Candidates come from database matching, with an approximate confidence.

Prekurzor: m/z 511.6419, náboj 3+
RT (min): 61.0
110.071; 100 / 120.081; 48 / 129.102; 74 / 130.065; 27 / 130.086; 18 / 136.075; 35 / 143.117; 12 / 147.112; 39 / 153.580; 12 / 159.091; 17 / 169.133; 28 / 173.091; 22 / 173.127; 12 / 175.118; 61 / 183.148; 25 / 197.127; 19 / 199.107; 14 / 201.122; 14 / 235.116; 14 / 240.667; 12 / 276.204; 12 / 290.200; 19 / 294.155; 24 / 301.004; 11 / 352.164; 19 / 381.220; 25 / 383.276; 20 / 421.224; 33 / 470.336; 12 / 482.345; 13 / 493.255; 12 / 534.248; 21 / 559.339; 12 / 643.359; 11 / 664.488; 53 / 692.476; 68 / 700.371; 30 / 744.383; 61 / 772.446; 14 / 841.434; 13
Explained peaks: y1 = 175.118, b5++ = 290.200, b3 = 383.276, y7++ = 421.224, b4 = 482.345, y4 = 534.248, b6 = 692.476, y6 = 744.383, y7 = 841.434
Possible identities:
1) IIRVPLPPLTEER - high, 99%
Mods: none; Formula: C70H121N19O19; Theoretical neutral mass: 1531.9086 Da; Matched intensity: 28%; Backbone bonds with an ion: 7 of 12; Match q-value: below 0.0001; Protein match: Ribosome-recycling factor (frr, A0A0K2GB51); Location: 99-111; Species: Nitrospira moscoviensis

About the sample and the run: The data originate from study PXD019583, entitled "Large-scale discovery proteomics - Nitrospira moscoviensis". The sample was prepared from Nitrospira moscoviensis. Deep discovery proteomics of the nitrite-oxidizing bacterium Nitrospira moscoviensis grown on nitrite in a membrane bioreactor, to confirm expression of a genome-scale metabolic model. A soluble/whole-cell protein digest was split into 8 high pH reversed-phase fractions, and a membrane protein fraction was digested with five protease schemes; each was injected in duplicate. Protein cleavage by trypsin. The spectra were recorded on Q Exactive.